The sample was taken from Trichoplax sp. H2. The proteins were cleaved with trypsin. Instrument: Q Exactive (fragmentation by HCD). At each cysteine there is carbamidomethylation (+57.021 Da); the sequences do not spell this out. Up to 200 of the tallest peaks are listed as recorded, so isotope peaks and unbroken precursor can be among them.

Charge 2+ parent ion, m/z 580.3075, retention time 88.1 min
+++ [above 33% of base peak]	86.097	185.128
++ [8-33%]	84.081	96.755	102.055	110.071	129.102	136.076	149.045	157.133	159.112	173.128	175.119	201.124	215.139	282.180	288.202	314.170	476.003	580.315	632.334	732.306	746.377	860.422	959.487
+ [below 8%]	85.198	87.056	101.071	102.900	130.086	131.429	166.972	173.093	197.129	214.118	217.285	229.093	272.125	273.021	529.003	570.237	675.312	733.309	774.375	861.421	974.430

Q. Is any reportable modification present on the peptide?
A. The answer is no.

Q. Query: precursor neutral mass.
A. 1158.600 Da, from (m/z − 1.00728) × 2.

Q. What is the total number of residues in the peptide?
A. 10 residues long.

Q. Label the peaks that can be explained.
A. 86.097 L/I immonium, 87.056 N immonium, 101.071 Q immonium, 173.128 a2, 175.119 y1, 201.124 b2, 214.118 VN internal, 229.093 NN internal, 282.180 b3-H2O, 288.202 y2, 632.334 y5, 746.377 y6, 860.422 y7, 861.421 y7 13C, 959.487 y8

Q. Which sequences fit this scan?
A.
  LSVNNTQDLR - secure

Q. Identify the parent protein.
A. non-specific serine/threonine protein kinase (TRIADDRAFT_24131, B3RVQ4, Trichoplax adhaerens), residues 55 to 64.

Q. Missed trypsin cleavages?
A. None present.

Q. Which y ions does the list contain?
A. y1, y2, y5, y6, y7 and y8.

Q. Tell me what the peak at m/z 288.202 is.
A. At m/z 288.202: y2, corresponding to the last 2 residues (LR), charge 1+.